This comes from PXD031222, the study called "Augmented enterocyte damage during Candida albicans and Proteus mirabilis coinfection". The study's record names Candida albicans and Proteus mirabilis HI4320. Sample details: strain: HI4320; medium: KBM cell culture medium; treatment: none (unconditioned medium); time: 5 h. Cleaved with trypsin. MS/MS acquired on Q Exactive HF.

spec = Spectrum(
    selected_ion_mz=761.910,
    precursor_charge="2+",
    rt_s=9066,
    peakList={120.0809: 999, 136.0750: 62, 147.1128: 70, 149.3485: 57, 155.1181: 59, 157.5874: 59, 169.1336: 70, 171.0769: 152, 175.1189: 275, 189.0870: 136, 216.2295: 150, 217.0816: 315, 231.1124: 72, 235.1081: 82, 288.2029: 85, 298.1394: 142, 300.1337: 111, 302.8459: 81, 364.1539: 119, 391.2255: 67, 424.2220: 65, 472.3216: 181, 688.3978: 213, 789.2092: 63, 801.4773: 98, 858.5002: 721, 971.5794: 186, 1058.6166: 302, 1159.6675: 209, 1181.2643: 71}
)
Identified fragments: 120.0809 = imm F, 175.1189 = y_1, 189.0870 = a_2, 217.0816 = b_2, 288.2029 = y_2, 364.1539 = b_3, 472.3216 = y_4, 688.3978 = y_6, 801.4773 = y_7, 858.5002 = y_8, 971.5794 = y_9, 1058.6166 = y_10, 1159.6675 = y_11
ID: TDFTSLGLSEALLR 99%
PTMs: none
Backbone bonds with an ion: 10 of 13
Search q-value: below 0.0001
Protein match: ATP-dependent RNA helicase RhlE (rhlE, B4ESW0)
Protein positions: 2-15
Residues the ladder does not order: T1-D2, S9-E10, A11-L12